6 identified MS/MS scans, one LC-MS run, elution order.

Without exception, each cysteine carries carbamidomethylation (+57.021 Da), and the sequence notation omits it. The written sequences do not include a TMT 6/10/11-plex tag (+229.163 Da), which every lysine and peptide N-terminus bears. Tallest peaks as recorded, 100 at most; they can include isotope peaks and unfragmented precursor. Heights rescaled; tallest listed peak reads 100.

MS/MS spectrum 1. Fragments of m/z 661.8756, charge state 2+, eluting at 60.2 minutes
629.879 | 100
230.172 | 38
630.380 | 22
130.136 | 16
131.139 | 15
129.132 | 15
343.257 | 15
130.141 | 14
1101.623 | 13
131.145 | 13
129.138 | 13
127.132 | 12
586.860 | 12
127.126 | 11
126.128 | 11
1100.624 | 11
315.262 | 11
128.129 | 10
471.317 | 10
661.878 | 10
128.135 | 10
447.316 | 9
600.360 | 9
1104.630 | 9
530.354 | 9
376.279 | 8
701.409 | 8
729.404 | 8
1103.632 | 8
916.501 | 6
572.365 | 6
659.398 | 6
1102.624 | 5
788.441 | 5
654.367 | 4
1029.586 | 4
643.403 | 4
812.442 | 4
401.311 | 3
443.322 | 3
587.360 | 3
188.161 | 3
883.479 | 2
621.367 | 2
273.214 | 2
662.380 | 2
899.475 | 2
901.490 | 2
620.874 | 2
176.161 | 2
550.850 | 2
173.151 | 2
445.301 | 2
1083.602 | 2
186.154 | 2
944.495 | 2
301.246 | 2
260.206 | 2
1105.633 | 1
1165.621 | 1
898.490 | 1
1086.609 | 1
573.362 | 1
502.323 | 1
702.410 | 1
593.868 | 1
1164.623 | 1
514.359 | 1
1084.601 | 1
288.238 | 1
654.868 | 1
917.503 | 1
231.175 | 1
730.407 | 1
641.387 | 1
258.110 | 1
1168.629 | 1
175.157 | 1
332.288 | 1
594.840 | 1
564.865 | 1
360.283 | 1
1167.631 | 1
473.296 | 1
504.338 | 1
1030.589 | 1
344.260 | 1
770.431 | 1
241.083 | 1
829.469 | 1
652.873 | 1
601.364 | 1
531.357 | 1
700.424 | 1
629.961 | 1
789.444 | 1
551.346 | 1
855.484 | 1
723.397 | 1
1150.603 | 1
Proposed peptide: LQEEM(ox)AK (0.99)
Ions assigned: parent-CH4SO++ = 629.879 | whole tag = 230.172 | parent-CH4SO++ iso1 = 630.380 | reporter ion = 130.136 | reporter ion = 131.139 | reporter ion = 129.132 | b1+ = 343.257 | reporter ion = 130.141 | reporter ion = 131.145 | reporter ion = 129.138 | reporter ion = 127.132 | reporter ion = 127.126 | reporter ion = 126.128 | a1+ = 315.262 | reporter ion = 128.129 | b2+ = 471.317 | parent++ = 661.878 | reporter ion = 128.135 | y2+ = 447.316 | b3+ = 600.360 | y3-CH4SO+ = 530.354 | y1+ = 376.279 | a4+ = 701.409 | b4+ = 729.404 | y6-CH4SO+ = 916.501 | a3+ = 572.365 | y4-CH4SO+ = 659.398 | y5-CH4SO+ = 788.441 | b5-CH4SO+ = 812.442 | a2+ = 443.322 | b6-CH4SO+ = 883.479 | parent++ iso1 = 662.380 | a4+ iso1 = 702.410 | y6-CH4SO+ iso1 = 917.503 | whole tag iso1 = 231.175 | b4+ iso1 = 730.407 | b1+ iso1 = 344.260 | parent-H2O++ = 652.873 | b3+ iso1 = 601.364 | y3-CH4SO+ iso1 = 531.357 | y5-CH4SO+ iso1 = 789.444 | y4+ = 723.397

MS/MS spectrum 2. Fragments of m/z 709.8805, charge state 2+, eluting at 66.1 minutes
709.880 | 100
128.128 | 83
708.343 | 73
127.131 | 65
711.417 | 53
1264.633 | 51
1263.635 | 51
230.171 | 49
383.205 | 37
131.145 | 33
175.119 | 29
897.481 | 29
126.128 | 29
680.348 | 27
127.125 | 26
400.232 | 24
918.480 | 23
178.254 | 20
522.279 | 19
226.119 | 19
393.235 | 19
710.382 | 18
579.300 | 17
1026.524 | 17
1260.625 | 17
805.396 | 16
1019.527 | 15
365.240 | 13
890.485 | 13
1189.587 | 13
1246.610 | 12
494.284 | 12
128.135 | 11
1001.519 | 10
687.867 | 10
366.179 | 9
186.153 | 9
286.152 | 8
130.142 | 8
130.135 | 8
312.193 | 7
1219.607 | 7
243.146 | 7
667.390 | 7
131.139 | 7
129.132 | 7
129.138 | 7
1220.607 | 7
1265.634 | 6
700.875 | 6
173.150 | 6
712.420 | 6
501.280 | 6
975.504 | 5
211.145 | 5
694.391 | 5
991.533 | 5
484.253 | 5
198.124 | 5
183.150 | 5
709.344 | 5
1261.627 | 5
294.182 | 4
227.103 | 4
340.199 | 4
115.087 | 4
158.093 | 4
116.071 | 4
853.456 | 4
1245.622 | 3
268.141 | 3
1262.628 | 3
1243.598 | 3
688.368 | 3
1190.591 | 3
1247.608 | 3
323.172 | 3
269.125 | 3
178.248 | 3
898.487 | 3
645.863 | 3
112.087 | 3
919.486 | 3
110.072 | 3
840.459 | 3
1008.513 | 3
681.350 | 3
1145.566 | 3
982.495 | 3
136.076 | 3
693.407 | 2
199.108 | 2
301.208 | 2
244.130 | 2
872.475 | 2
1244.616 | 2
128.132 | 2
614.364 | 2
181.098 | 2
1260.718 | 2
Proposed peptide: YEGEPLTPQR (0.99)
Ions assigned: parent++ = 709.880 | reporter ion = 128.128 | reporter ion = 127.131 | whole tag = 230.171 | y3-NH3+ = 383.205 | reporter ion = 131.145 | y1+ = 175.119 | y8+ = 897.481 | reporter ion = 126.128 | reporter ion = 127.125 | y3+ = 400.232 | b6+ = 918.480 | b2+ = 522.279 | PQ internal = 226.119 | b1+ = 393.235 | parent++ iso1 = 710.382 | b3+ = 579.300 | y9+ = 1026.524 | b5+ = 805.396 | b7+ = 1019.527 | a1+ = 365.240 | a6+ = 890.485 | a2+ = 494.284 | reporter ion = 128.135 | b7-H2O+ = 1001.519 | y2-NH3+ = 286.152 | reporter ion = 130.142 | reporter ion = 130.135 | PLT internal = 312.193 | reporter ion = 131.139 | reporter ion = 129.132 | reporter ion = 129.138 | parent-H2O++ = 700.875 | y4+ = 501.280 | PL internal = 211.145 | y6-NH3+ = 694.391 | a7+ = 991.533 | y4-NH3+ = 484.253 | PQ-CO internal = 198.124 | PL-CO internal = 183.150 | PLT-H2O internal = 294.182 | EP internal = 227.103 | y1-NH3+ = 158.093 | y8+ iso1 = 898.487 | imm R-NH3 = 112.087 | b6+ iso1 = 919.486 | y7+ = 840.459 | y9-H2O+ = 1008.513 | imm Y = 136.076 | y6-H2O+ = 693.407 | TP internal = 199.108 | reporter ion = 128.132 | y5+ = 614.364 | TP-H2O internal = 181.098

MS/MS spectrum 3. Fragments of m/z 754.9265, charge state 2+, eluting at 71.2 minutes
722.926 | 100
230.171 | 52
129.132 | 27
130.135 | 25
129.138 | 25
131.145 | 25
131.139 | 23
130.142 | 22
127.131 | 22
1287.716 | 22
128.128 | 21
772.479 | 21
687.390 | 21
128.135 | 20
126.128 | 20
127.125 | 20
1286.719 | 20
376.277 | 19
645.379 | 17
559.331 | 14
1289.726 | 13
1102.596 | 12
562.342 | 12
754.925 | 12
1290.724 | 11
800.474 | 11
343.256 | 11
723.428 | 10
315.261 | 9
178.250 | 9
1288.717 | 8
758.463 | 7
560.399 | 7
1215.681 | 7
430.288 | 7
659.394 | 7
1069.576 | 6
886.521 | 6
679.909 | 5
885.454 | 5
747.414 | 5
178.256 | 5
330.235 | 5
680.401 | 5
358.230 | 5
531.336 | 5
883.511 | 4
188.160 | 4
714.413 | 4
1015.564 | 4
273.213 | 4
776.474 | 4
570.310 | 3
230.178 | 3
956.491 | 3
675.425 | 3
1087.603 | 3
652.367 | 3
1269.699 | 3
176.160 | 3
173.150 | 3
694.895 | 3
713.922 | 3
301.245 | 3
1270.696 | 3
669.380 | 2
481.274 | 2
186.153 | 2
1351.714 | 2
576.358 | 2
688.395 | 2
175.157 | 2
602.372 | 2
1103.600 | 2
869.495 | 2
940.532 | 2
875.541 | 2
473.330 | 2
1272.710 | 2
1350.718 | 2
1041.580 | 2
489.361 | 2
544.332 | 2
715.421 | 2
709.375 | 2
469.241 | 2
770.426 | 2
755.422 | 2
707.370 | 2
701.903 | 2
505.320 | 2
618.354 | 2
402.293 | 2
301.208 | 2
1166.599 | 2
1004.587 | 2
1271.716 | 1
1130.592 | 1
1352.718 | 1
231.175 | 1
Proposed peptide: QM(ox)EVTDALK (0.90)
Ions assigned: parent-CH4SO++ = 722.926 | whole tag = 230.171 | reporter ion = 129.132 | reporter ion = 130.135 | reporter ion = 129.138 | reporter ion = 131.145 | reporter ion = 131.139 | reporter ion = 130.142 | reporter ion = 127.131 | reporter ion = 128.128 | reporter ion = 128.135 | reporter ion = 126.128 | reporter ion = 127.125 | y1+ = 376.277 | parent++ = 754.925 | parent-CH4SO++ iso1 = 723.428 | y5-H2O+ = 758.463 | y3+ = 560.399 | b8-CH4SO+ = 1069.576 | b6-CH4SO+ = 885.454 | a1+ = 330.235 | b1+ = 358.230 | y5+ = 776.474 | b3-CH4SO+ = 570.310 | b7-CH4SO+ = 956.491 | y4+ = 675.425 | b4-CH4SO+ = 669.380 | y6+ = 875.541 | y2+ = 489.361 | b5-CH4SO+ = 770.426 | parent++ iso1 = 755.422 | y7+ = 1004.587 | whole tag iso1 = 231.175

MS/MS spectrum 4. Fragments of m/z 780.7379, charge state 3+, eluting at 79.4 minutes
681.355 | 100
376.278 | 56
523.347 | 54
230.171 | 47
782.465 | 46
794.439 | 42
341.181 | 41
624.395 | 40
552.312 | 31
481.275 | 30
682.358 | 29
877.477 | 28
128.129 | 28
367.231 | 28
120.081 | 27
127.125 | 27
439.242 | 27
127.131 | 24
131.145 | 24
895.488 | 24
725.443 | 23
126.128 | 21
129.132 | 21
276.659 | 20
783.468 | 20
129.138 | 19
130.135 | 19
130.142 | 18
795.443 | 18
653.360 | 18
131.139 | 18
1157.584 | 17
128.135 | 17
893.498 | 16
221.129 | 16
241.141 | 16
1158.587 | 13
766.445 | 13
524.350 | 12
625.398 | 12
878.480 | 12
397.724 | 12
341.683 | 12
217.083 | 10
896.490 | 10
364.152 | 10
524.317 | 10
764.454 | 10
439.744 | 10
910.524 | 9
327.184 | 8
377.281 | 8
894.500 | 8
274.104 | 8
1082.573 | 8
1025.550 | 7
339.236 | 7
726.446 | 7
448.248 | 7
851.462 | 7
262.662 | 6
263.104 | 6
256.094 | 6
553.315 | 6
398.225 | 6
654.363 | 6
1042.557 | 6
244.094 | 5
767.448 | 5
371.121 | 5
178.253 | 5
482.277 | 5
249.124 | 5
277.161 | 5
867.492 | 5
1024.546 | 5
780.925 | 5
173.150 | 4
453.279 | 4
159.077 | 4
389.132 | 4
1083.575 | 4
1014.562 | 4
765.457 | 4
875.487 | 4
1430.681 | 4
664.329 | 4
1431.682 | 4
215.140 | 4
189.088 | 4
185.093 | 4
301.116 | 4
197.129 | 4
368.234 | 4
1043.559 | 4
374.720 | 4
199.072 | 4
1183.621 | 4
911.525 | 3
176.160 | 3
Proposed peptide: HNAELTFDTGDQGTTFK (0.99)
Ions assigned: b4+ = 681.355 | y1+ = 376.278 | y2+ = 523.347 | whole tag = 230.171 | y5+ = 782.465 | b5+ = 794.439 | b4++ = 341.181 | y3+ = 624.395 | b3+ = 552.312 | b2+ = 481.275 | b4+ iso1 = 682.358 | b6-H2O+ = 877.477 | reporter ion = 128.129 | b1+ = 367.231 | imm F = 120.081 | reporter ion = 127.125 | b6-H2O++ = 439.242 | reporter ion = 127.131 | reporter ion = 131.145 | b6+ = 895.488 | y4+ = 725.443 | reporter ion = 126.128 | reporter ion = 129.132 | b3++ = 276.659 | y5+ iso1 = 783.468 | reporter ion = 129.138 | reporter ion = 130.135 | reporter ion = 130.142 | b5+ iso1 = 795.443 | a4+ = 653.360 | reporter ion = 131.139 | b8+ = 1157.584 | reporter ion = 128.135 | y6-NH3+ = 893.498 | TF-CO internal = 221.129 | b2++ = 241.141 | b8+ iso1 = 1158.587 | a5+ = 766.445 | y2+ iso1 = 524.350 | y3+ iso1 = 625.398 | b6-H2O+ iso1 = 878.480 | b5++ = 397.724 | b4++ iso1 = 341.683 | DT internal = 217.083 | b6+ iso1 = 896.490 | TFD internal = 364.152 | a3+ = 524.317 | y5-H2O+ = 764.454 | b6-H2O++ iso1 = 439.744 | y6+ = 910.524 | y1+ iso1 = 377.281 | y6-NH3+ iso1 = 894.500 | DTG internal = 274.104 | y8+ = 1082.573 | y7+ = 1025.550 | a1+ = 339.236 | y4+ iso1 = 726.446 | b6++ = 448.248 | FD internal = 263.104 | DTG-H2O internal = 256.094 | b3+ iso1 = 553.315 | b5++ iso1 = 398.225 | a4+ iso1 = 654.363 | b7+ = 1042.557 | DQ internal = 244.094 | a5+ iso1 = 767.448 | b2+ iso1 = 482.277 | TF internal = 249.124 | b3++ iso1 = 277.161 | a6+ = 867.492 | b7-H2O+ = 1024.546 | a2+ = 453.279 | TG internal = 159.077 | DTGD internal = 389.132 | y8+ iso1 = 1083.575 | a7+ = 1014.562 | y5-H2O+ iso1 = 765.457 | b11+ = 1430.681 | b4-NH3+ = 664.329 | b11+ iso1 = 1431.682 | LT internal = 215.140 | DT-CO internal = 189.088 | GDQ internal = 301.116 | LT-H2O internal = 197.129 | b1+ iso1 = 368.234 | b7+ iso1 = 1043.559 | DT-H2O internal = 199.072 | y9+ = 1183.621 | y6+ iso1 = 911.525

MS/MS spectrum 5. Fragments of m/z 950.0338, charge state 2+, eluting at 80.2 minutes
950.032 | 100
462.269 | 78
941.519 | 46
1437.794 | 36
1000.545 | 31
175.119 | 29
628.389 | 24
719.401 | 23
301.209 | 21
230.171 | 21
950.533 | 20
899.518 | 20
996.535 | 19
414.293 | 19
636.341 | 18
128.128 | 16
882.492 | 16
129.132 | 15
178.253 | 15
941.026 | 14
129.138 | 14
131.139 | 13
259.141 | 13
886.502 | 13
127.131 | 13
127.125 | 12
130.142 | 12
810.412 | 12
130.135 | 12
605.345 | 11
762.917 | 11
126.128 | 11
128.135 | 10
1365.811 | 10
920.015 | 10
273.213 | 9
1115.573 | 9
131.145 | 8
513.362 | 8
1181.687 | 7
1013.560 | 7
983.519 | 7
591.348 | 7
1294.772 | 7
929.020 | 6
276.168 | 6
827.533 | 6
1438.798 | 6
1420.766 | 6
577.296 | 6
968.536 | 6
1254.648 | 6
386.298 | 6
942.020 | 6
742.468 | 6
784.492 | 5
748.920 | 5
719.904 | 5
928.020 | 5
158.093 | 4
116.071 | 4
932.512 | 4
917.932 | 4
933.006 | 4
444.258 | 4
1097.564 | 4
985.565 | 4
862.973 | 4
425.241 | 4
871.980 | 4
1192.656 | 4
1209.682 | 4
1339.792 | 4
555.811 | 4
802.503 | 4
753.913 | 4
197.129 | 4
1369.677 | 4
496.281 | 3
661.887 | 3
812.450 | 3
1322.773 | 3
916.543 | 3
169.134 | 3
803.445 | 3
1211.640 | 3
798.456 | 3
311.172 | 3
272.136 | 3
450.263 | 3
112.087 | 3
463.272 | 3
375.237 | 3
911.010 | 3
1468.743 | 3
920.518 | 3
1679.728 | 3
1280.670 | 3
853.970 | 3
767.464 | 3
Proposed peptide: AIVDRDNPVIDSVTR (0.99)
Ions assigned: parent++ = 950.032 | y4+ = 462.269 | parent-NH3++ = 941.519 | b11+ = 1437.794 | y9+ = 1000.545 | y1+ = 175.119 | b4+ = 628.389 | b11++ = 719.401 | b1+ = 301.209 | whole tag = 230.171 | parent++ iso1 = 950.533 | b6+ = 899.518 | b7-NH3+ = 996.535 | b2+ = 414.293 | y11++ = 636.341 | reporter ion = 128.128 | b6-NH3+ = 882.492 | reporter ion = 129.132 | parent-H2O++ = 941.026 | reporter ion = 129.138 | reporter ion = 131.139 | y2-NH3+ = 259.141 | y8+ = 886.502 | reporter ion = 127.131 | reporter ion = 127.125 | reporter ion = 130.142 | reporter ion = 130.135 | b9++ = 605.345 | b12++ = 762.917 | reporter ion = 126.128 | reporter ion = 128.135 | a1+ = 273.213 | y10+ = 1115.573 | reporter ion = 131.145 | b3+ = 513.362 | a9+ = 1181.687 | b7+ = 1013.560 | y9-NH3+ = 983.519 | a10+ = 1294.772 | y2+ = 276.168 | b11+ iso1 = 1438.798 | b11-NH3+ = 1420.766 | y5+ = 577.296 | y11-NH3+ = 1254.648 | a2+ = 386.298 | parent-NH3++ iso1 = 942.020 | b5+ = 784.492 | b11++ iso1 = 719.904 | y1-NH3+ = 158.093 | y4-H2O+ = 444.258 | y10-H2O+ = 1097.564 | a7+ = 985.565 | b14++ = 862.973 | PVID internal = 425.241 | b9-NH3+ = 1192.656 | b9+ = 1209.682 | b8++ = 555.811 | b12-H2O++ = 753.913 | PV internal = 197.129 | y12-NH3+ = 1369.677 | b10++ = 661.887 | b13++ = 812.450 | b10+ = 1322.773 | PV-CO internal = 169.134 | b13-H2O++ = 803.445 | NPV internal = 311.172 | DR internal = 272.136 | imm R-NH3 = 112.087 | y4+ iso1 = 463.272 | y3+ = 375.237 | y13-NH3+ = 1468.743 | b14-H2O++ = 853.970 | b5-NH3+ = 767.464

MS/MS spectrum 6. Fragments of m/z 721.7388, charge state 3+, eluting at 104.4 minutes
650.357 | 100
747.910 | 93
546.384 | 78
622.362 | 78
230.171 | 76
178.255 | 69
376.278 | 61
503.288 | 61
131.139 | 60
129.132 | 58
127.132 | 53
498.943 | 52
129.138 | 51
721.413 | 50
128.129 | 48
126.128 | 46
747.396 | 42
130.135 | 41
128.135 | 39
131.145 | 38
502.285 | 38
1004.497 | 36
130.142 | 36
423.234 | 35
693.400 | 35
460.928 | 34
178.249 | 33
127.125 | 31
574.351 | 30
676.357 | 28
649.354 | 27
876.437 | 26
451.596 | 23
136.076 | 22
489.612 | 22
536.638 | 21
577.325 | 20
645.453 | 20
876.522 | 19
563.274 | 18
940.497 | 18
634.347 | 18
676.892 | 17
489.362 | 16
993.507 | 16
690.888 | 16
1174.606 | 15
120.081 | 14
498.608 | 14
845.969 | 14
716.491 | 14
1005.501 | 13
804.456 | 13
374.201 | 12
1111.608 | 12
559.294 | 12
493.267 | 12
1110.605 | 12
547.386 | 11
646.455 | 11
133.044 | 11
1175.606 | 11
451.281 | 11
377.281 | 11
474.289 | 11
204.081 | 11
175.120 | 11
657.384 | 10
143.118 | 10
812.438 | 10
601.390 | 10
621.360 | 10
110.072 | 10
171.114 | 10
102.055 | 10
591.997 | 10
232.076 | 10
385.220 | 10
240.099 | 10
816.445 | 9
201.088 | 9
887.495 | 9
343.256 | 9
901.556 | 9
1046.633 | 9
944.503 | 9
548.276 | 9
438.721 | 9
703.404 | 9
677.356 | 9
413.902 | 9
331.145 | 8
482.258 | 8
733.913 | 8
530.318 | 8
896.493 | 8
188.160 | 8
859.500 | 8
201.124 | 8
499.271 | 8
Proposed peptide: GM(ox)ELAEQLGICAVGIK (0.99)
Ions assigned: y3+ = 546.384 | whole tag = 230.171 | y1+ = 376.278 | reporter ion = 131.139 | reporter ion = 129.132 | reporter ion = 127.132 | reporter ion = 129.138 | reporter ion = 128.129 | reporter ion = 126.128 | b5+ = 747.396 | reporter ion = 130.135 | reporter ion = 128.135 | reporter ion = 131.145 | b7+ = 1004.497 | reporter ion = 130.142 | reporter ion = 127.125 | b4+ = 676.357 | b6+ = 876.437 | y4+ = 645.453 | y6+ = 876.522 | b3+ = 563.274 | b7-CH4SO+ = 940.497 | y2+ = 489.362 | b9+ = 1174.606 | y5+ = 716.491 | b7+ iso1 = 1005.501 | b9-CH4SO+ iso1 = 1111.608 | b9-CH4SO+ = 1110.605 | y3+ iso1 = 547.386 | y4+ iso1 = 646.455 | imm C(cam) = 133.044 | b9+ iso1 = 1175.606 | y1+ iso1 = 377.281 | b6-CH4SO+ = 812.438 | imm E = 102.055 | y8+ = 1046.633 | b4+ iso1 = 677.356 | GIC internal = 331.145 | y6-NH3+ = 859.500 | b3-CH4SO+ = 499.271

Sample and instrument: The sample derives from Desulfitobacterium hafniense DCB-2. The peptides result from digestion with trypsin. Fragmentation was carried out by HCD, with Orbitrap Fusion Lumos as the instrument.